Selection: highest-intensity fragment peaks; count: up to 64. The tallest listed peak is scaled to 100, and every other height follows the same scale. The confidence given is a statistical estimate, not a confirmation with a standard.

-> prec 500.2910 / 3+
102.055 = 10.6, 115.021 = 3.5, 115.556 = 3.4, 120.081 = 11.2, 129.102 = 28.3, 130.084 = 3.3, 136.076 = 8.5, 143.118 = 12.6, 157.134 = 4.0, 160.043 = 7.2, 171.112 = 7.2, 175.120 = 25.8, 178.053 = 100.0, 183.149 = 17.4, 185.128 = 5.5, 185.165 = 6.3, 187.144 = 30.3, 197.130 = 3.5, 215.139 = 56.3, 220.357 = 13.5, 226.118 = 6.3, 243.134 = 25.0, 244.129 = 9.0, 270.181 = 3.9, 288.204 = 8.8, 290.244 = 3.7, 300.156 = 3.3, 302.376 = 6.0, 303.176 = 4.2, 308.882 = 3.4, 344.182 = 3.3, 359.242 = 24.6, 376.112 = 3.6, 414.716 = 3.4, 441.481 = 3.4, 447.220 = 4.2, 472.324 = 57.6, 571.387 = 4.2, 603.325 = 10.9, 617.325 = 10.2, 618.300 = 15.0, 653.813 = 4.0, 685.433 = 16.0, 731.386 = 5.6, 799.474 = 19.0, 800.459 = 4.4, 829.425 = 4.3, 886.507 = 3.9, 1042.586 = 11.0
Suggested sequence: LETLDKNNVLAIR, probability 0.99
Modifications: none
Molecular formula: C65H115N19O21
Theoretical neutral mass: 1497.8515 Da
Precursor error: -0.2 ppm
Share of listed intensity explained: 41%
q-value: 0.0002
Protein match: Olfactomedin-4 (OLFM4, Q6UX06)
Location: 201-213
Order taken from the database: L1-E2, D5-K6
Explained peaks:
m/z 472.324: y4
m/z 215.139: a2
m/z 175.120: y1
m/z 243.134: b2
m/z 359.242: y3
m/z 799.474: y7
m/z 685.433: y6
m/z 1042.586: y9
m/z 102.055: immonium E
m/z 288.204: y2
m/z 571.387: y5
m/z 344.182: b3

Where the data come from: The protein sample was treated with trypsin for digestion. MS/MS acquired on Orbitrap Fusion. These are deconvoluted peaks, so an ion of higher charge, the precursor included, can appear at its 1+ m/z.